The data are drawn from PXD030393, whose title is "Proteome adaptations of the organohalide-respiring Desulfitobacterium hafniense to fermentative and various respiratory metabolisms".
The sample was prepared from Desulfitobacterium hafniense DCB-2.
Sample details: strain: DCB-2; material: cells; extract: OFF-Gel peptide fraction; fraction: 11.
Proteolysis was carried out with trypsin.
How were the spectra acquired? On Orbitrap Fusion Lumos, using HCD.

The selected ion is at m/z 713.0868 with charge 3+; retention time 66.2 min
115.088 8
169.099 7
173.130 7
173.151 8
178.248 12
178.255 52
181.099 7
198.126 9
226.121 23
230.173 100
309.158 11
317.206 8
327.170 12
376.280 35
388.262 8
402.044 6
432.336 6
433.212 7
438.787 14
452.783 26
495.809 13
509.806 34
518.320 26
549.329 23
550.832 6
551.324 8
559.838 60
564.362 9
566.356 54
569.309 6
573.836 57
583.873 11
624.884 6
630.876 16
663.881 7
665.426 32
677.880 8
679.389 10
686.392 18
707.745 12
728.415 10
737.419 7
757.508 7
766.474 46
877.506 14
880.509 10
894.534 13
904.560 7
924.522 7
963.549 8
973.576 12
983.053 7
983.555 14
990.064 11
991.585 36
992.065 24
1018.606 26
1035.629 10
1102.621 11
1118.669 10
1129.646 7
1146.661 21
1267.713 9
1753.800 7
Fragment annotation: 230.173: whole tag; 573.836: b6²⁺; 566.356: y2; 766.474: y4; 991.585: y6; 376.280: y1; 509.806: b5²⁺; 665.426: y3; 1018.606: b5; 452.783: b4²⁺; 226.121: internal QP; 549.329: y2-NH3; 1146.661: b6; 686.392: b8²⁺; 877.506: y5-NH3; 894.534: y5; 973.576: y6-H2O; 327.170: internal PQT; 1102.621: y7-NH3; 309.158: internal PQT-H2O; 1118.669: a6; 198.126: internal QP-CO; 551.324: y7-H2O²⁺; 388.262: b3²⁺; 317.206: b1; 677.880: b8-NH3²⁺; 904.560: b4; 1129.646: b6-NH3; 757.508: b3-H2O
ID: (+229.16)-SK(+229.16)TENQPQTVW(+3.99)K(+229.16)
Confidence in the match: 0.90
Close rivals: -
Modifications: a TMT 6/10/11-plex tag on the N-terminus, a TMT 6/10/11-plex tag on K2, oxidation to kynurenine on W11 and a TMT 6/10/11-plex tag on K12
Elemental formula: C86[13C]12H160N21[15N]3O28
Calculated monoisotopic mass: 2136.2148 Da
Protein match: DUF7479 domain-containing protein (Dhaf_3144, B8G1B4)
Location: 2-13
Measured neutral mass: 2136.239 Da